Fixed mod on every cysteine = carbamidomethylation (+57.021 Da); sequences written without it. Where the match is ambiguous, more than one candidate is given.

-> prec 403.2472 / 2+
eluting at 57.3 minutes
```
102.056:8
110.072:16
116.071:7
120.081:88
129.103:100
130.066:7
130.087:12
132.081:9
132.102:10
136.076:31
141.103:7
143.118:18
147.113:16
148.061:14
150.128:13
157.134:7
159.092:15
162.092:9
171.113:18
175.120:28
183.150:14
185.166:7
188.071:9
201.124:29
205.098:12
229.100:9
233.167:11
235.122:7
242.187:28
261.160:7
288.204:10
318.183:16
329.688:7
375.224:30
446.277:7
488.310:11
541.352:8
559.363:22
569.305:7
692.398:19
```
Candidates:
* LGFIVEK [55%]
* IFGLDIK [15%]
* another sequence or form [30%]
More than one sequence is compatible with the scan.
Neutral mass: 804.480 Da
Peak assignments (best match): {"imm. E": 102.056, "imm. F": 120.081, "y1-H2O": 129.103, "y1-NH3": 130.087, "a2": 143.118, "y1": 147.113, "b2": 171.113, "b3": 318.183, "y3": 375.224, "y4": 488.310, "y6": 692.398}

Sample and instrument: Sampled organism(s): Homo sapiens. Recorded for this sample: strain: SK-MEL-103; material: cells; treatment: bait: FLAG-S-NRAS Q61R; extract: tandem affinity purification (anti-FLAG then S-protein). Protein cleavage by trypsin. Which instrument and fragmentation? Q Exactive and HCD.